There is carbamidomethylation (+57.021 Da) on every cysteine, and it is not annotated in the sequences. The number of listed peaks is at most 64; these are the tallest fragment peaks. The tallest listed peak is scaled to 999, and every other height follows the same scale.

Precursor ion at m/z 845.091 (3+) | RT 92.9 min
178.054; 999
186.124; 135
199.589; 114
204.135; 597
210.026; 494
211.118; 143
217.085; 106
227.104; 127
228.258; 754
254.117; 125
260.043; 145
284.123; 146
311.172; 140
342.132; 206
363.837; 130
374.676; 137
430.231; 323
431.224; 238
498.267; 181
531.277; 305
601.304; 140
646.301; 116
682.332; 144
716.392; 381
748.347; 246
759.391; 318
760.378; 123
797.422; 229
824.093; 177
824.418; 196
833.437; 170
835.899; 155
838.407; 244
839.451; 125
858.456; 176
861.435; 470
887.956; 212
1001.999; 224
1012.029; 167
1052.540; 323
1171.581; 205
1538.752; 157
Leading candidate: ARPEFM(ox)LPVNFYGHVIDTPEGK
Confidence: 0.99
PTMs: oxidation on M6
Chemical formula: C116H173N29O33S
Intensity explained: 53%
Neutral mass: 2532.251 Da
Interpreted peaks:
* 204.135 = y2 +GK
* 430.231 = y4 +PE
* 531.277 = y5 +T
* 646.301 = y6 +D
* 759.391 = y7 +I
* 858.456 = y8 +V
* 498.267 = y9 2+ +H
* 1052.540 = y10 +G
* 601.304 = b5
* 748.347 = b6 +M(ox)
* 374.676 = b6 2+
* 861.435 = b7 +L
* 431.224 = b7 2+
* 1171.581 = b10 +PVN
* 1538.752 = b13 +FYG
* 838.407 = b14 2+ +H
* 887.956 = b15 2+ +V
* 1001.999 = b17 2+ +ID
* 186.124 = y2-H2O
* 211.118 = b2-NH3
* 833.437 = a7
* 227.104 = PE internal
* 284.123 = PEG internal
* 311.172 = PVN internal

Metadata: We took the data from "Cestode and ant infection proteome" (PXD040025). Organism(s): Temnothorax nylanderi. Enzyme: trypsin. The fragmentation method was HCD, and the measurements were made on Q Exactive HF.